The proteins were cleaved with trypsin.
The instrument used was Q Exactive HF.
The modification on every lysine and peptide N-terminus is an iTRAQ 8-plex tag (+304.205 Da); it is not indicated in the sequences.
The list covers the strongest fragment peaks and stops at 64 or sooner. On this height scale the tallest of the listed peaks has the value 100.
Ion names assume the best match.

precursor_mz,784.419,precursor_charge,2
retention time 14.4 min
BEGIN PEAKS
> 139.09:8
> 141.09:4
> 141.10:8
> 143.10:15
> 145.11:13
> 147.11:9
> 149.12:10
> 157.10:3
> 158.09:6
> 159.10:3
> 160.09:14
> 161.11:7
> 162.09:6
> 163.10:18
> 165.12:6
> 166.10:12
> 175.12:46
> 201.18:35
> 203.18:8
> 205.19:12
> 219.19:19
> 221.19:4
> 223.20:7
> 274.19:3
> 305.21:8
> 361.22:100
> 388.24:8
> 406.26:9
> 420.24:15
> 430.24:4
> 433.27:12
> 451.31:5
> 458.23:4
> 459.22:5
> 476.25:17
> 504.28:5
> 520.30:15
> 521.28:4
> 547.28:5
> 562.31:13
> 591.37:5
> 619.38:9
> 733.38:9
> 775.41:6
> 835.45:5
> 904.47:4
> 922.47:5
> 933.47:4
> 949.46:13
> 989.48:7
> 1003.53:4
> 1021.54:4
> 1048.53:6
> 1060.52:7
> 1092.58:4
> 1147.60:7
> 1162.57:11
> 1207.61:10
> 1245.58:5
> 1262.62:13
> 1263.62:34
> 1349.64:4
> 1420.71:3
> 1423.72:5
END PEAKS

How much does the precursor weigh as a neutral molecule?
Taking the proton mass 1.00728 off the m/z and then multiplying by 2 gives 1566.823 Da.

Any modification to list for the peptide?
Modified: yes (deamidation on N9).

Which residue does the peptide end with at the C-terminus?
The residue is arginine (R).

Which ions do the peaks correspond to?
y1 = 175.12, y2 = 274.19, y3 = 361.22, y4 = 476.25, y5 = 547.28, y7 = 733.38, y9 = 949.46, y10 = 1048.53, y11 = 1162.57, b1 = 406.26, b2 = 520.30, b3 = 619.38, b5 = 835.45, b6 = 922.47, b7 = 1021.54, b8 = 1092.58, b9 = 1207.61, y1-NH3 = 158.09, y4-H2O = 458.23, y4-NH3 = 459.22, b6-H2O = 904.47, b7-H2O = 1003.53, a3 = 591.37, parent-H2O 2+ = 775.41

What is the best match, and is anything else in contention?
  TNVSESVAN[+0.9840]SVR	confident

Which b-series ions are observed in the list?
b1, b2, b3, b5, b6, b7, b8 and b9.

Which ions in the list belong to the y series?
y1, y2, y3, y4, y5, y7, y9, y10 and y11.

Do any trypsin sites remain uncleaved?
No missed sites.